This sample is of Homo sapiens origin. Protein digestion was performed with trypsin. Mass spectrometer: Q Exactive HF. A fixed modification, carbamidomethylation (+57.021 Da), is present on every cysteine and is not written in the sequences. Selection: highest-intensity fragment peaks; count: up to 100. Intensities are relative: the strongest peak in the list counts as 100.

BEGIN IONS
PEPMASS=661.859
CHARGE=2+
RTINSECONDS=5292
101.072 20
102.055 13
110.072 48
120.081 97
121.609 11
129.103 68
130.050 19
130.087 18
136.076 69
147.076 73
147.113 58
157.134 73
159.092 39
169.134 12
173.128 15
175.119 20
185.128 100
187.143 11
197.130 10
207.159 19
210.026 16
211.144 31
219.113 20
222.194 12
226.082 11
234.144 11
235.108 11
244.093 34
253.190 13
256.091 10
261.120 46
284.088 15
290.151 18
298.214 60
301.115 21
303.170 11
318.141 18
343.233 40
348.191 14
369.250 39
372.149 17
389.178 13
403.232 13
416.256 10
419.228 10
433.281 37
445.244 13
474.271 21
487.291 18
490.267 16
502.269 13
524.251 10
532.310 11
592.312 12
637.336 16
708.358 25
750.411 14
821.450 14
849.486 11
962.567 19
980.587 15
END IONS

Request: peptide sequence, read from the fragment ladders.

The precursor, m/z 661.859 with charge state 2+, has neutral mass 1321.703 Da.

y series, C-terminal end first, starting from the mass of water plus a proton (19.018):
y1 147.076: +128.058 = Q
y2 261.120: +114.044 = N
y3 318.141: +57.021 = G
y4 389.178: +71.037 = A
y5 502.269: +113.091 = L/I
How far from the last y ion to MH+? 820.44 = a stretch that the mass alone does not identify

Start at 1.007 (a proton) and follow the b series from the N-terminus:
b2 185.128: +184.121 = a gap that could be A + L/I
b3 298.214: +113.086 = L/I
b4 369.250: +71.036 = A
b5 532.310: +163.060 = Y
b7 750.411: +218.101 = a gap that could be A + F
b8 821.450: +71.039 = A

That gives [gap 184.121]LAY[gap 218.101]ALAGNQ; these steps do not settle the rest. Each L may be isoleucine.

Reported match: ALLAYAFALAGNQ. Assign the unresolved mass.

Gap 184.121 -> AL (184.121)
Gap 218.101 -> AF (218.106)
Calculated mass 1321.703 Da; observed 1321.703 Da.

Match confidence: almost certain
Marked peaks:
mz,ion
101.072,Q immonium
120.081,F immonium
130.050,y1-NH3
136.076,Y immonium
147.076,y1
157.134,a2
185.128,b2
219.113,internal AF
235.108,internal AY
244.093,y2-NH3
261.120,y2
290.151,internal AFA
298.214,b3
301.115,y3-NH3
318.141,y3
348.191,internal LAY
369.250,b4
372.149,y4-NH3
389.178,y4
403.232,internal AFAL
419.228,internal LAYA
502.269,y5
532.310,b5
750.411,b7
821.450,b8